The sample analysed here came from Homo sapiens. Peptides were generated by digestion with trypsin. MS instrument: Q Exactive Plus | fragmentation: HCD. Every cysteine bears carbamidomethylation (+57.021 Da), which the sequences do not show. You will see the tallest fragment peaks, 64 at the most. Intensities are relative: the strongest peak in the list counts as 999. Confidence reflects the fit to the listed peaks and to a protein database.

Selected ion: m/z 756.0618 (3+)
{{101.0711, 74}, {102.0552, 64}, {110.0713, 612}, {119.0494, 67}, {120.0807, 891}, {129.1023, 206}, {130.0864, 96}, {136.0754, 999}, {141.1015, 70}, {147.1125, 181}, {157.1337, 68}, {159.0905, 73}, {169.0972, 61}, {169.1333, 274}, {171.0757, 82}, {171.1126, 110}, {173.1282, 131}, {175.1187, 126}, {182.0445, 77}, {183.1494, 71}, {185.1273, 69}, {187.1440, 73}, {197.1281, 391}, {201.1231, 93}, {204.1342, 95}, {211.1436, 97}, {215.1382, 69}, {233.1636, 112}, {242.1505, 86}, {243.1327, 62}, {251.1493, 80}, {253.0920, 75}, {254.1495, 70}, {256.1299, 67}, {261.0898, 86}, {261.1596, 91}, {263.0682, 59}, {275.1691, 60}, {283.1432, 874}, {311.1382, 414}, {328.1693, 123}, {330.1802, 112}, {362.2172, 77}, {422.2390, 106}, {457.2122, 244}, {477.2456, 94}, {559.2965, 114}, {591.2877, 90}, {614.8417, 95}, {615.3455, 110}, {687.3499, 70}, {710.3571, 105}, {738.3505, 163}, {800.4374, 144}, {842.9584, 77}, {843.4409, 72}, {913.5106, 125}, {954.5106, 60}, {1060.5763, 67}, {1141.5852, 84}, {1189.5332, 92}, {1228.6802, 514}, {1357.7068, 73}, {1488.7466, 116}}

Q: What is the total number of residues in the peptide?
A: Number of residues: 20.

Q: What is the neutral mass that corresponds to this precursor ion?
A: 2265.164 Da, found by subtracting 1.00728 from the m/z and multiplying the difference by 3.

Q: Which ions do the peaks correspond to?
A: imm(Q) 101.0711; imm(E) 102.0552; imm(H) 110.0713; imm(F) 120.0807; y1-H2O 129.1023; y1-NH3 130.0864; imm(Y) 136.0754; internal-PA-CO 141.1015; y1 147.1125; internal-PA 169.0972; internal-PV-CO 169.1333; internal-LG 171.1126; internal-PV 197.1281; y2 204.1342; internal-FL-CO 233.1636; internal-IQ 242.1505; internal-GTP 256.1299; internal-ME 261.0898; internal-FL 261.1596; y3 275.1691; a2 283.1432; b2 311.1382; internal-PVM 328.1693; y4 422.2390; internal-PVME 457.2122; y5 559.2965; y11(2+) 614.8417; y11(2+) isotope 615.3455; y6 687.3499; y7 800.4374; y15(2+) 842.9584; y8 913.5106; y9 1060.5763; y11 1228.6802; y12 1357.7068; y13 1488.7466

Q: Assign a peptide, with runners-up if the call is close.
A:
1) YFLGTPVMEPAFIIQHFAGK (0.99)

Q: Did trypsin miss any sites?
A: None were missed.

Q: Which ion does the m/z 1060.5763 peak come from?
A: m/z 1060.5763 is due to y9, that is, the last 9 residues (FIIQHFAGK), charge 1+.

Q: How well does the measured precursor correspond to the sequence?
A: Calculation gives m/z 756.0625, hence an error of -0.9 ppm.